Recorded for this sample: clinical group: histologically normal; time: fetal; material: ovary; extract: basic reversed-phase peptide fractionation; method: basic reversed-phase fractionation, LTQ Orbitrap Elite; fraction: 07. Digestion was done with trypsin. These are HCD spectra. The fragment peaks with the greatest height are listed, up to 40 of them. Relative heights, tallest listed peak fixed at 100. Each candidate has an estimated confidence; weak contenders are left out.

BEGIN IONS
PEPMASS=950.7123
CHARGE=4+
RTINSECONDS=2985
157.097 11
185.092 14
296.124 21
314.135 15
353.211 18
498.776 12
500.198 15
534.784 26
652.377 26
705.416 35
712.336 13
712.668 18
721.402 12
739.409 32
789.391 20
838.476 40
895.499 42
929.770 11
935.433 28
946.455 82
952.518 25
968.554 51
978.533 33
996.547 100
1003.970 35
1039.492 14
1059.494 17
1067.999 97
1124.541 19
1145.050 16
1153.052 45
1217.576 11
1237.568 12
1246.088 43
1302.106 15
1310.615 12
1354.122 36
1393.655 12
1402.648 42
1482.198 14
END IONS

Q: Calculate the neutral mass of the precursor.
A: Taking the proton mass 1.00728 off the m/z and then multiplying by 4 gives 3798.820 Da.

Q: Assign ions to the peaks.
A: 705.416 y5; 353.211 y5^2+; 534.784 y8^2+ +TFD; 789.391 y12^2+; 946.455 y15^2+ +GQE; 1003.970 y16^2+ +D; 1039.492 y17^2+ +A; 1067.999 y18^2+ +G; 712.336 y18^3+; 1124.541 y19^2+ +L; 1153.052 y20^2+ +G; 1217.576 y21^2+ +E; 1246.088 y22^2+ +G; 1310.615 y23^2+ +E; 1354.122 y24^2+ +S; 1402.648 y25^2+ +P; 935.433 y25^3+; 652.377 b6; 739.409 b7 +S; 838.476 b8 +V; 895.499 b9 +G; 996.547 b10 +T; 498.776 b10^2+; 1059.494 y18-17^2+; 1237.568 y22-17^2+; 721.402 b7-18; 978.533 b10-18; 1482.198 b29-17^2+; 968.554 a10; 157.097 internal VG; 185.092 internal PS; 296.124 internal PSE-18; 314.135 internal PSE; 500.198 internal PSEGE; 712.668 y18^3+ 13C

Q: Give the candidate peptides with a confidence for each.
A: GIREPVSVGTPSEGEGLGADGQEHKEDTFDVFRQR
Reliability: 0.99

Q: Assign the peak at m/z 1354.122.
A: At m/z 1354.122 the ion is y24^2+, which denotes the last 24 residues (SEGEGLGADGQEHKEDTFDVFRQR), charge 2+.

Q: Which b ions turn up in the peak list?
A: b6, b7, b8, b9 and b10.

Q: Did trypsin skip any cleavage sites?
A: The chain stayed uncut after R3, K25 and R33, which makes 3.